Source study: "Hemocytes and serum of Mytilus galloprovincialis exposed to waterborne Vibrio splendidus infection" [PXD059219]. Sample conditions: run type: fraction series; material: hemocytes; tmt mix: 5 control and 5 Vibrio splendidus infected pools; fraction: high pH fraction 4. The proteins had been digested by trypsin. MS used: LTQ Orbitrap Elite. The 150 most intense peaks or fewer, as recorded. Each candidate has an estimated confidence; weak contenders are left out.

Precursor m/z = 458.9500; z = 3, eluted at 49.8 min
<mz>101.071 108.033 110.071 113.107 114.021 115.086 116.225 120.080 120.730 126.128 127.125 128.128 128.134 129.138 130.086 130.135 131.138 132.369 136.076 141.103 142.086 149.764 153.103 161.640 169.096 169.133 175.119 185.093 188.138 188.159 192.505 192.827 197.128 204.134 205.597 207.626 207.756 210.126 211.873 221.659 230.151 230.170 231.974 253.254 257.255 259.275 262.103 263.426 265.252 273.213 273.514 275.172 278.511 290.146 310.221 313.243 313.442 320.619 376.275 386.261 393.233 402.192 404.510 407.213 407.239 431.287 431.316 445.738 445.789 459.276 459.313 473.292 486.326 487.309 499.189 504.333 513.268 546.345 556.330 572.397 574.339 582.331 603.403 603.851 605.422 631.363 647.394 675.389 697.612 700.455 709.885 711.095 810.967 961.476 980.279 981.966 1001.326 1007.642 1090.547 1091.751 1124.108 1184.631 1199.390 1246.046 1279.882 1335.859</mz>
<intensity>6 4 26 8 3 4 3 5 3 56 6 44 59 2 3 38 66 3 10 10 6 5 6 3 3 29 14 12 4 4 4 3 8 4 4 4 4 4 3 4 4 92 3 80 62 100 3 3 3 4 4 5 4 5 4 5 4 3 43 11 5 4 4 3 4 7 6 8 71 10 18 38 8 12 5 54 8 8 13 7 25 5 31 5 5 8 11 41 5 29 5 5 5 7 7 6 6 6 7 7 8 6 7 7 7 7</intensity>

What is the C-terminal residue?
The residue is lysine (K).

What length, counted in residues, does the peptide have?
It contains 8 residues.

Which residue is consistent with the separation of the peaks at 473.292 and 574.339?
The spacing of 101.047 matches threonine (T), whose residue mass is 101.048.

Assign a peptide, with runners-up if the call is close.
DK(tmt)TTPVQK(tmt) (high, 99%)

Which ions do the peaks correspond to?
376.28 = y1 | 504.33 = y2 | 603.40 = y3 | 700.46 = y4 | 473.29 = b2 | 574.34 = b3 | 675.39 = b4 | 486.33 = y2-H2O | 487.31 = y2-NH3 | 556.33 = b3-H2O | 546.35 = a3 | 647.39 = a4 | 101.07 = imm(Q) | 230.17 = whole tag | 126.13 = reporter ion | 127.13 = reporter ion | 128.13 = reporter ion | 128.13 = reporter ion | 129.14 = reporter ion | 130.14 = reporter ion | 131.14 = reporter ion

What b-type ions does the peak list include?
b2, b3 and b4.